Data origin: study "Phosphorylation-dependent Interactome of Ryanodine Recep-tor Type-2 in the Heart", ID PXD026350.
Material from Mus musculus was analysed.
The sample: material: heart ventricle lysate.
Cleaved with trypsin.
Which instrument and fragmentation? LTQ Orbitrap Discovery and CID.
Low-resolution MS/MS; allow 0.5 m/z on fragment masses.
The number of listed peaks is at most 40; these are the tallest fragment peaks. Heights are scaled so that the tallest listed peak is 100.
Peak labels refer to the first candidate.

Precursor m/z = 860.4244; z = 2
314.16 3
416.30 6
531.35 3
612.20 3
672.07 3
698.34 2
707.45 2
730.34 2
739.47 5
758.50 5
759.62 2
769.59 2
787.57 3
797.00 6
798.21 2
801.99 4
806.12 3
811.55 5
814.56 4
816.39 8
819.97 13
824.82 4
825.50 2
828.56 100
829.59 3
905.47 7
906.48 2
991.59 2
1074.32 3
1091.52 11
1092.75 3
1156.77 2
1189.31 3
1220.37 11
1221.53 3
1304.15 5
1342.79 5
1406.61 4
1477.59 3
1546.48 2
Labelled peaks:
| m/z | ion |
|---|---|
| 416.30 | y(3) |
| 531.35 | y(4) |
| 758.50 | y(6) |
| 905.47 | y(7) |
| 1091.52 | y(9) |
| 1220.37 | y(10) |
| 1406.61 | y(12) |
| 1477.59 | y(13) |
| 739.47 | y(13)(2+) |
| 314.16 | b(3) |
| 1189.31 | b(11) |
| 612.20 | b(6)-NH3 |
| 698.34 | b(7)-H2O |
| 759.62 | y(6) iso1 |
| 906.48 | y(7) iso1 |
| 1221.53 | y(10) iso1 |
Ranking:
1) [+57.0215]-ANAGEESVM[+15.9949]NLDKLR, probability 0.50
2) another sequence or form, probability 0.50
Neutral mass: 1718.834 Da